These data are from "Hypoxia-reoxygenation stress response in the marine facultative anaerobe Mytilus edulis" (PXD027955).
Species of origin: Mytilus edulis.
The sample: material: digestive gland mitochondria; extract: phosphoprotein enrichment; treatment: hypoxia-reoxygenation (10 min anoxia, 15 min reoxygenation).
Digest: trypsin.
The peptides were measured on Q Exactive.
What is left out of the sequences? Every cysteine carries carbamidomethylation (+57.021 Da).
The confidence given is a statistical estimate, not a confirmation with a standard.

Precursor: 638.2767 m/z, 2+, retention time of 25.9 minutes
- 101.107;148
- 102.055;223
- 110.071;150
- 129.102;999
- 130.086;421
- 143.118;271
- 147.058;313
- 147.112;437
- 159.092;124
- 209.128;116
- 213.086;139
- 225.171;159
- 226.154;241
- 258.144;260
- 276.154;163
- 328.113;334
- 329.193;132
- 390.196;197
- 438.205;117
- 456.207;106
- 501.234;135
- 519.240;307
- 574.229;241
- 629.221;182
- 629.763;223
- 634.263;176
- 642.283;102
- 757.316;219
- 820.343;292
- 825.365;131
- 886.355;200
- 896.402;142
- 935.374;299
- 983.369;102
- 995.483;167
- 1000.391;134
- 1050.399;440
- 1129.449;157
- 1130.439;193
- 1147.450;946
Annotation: 101.11 a1, 102.06 Imm-E, 129.10 y1-H2O, 130.09 y1-NH3, 147.11 y1, 159.09 Imm-W, 209.13 b2-NH3, 213.09 int PD, 226.15 b2, 258.14 y2-H2O, 276.15 y2, 328.11 int PDD, 390.20 y3, 456.21 b4, 501.23 y4-H2O, 519.24 y4, 574.23 y9++, 629.22 int PDDWD, 629.76 p-NH3++, 634.26 y5, 642.28 b5, 757.32 b6, 820.34 y6, 886.36 b7, 935.37 y7, 983.37 b8-NH3, 1000.39 b8, 1050.40 y8, 1129.45 b9, 1130.44 y9-NH3, 1147.45 y9
Likeliest peptide: KPDDWDENEK
Certainty: 99%
PTMs: none; Bond coverage: 9 of 9; Stretches of unproven order: none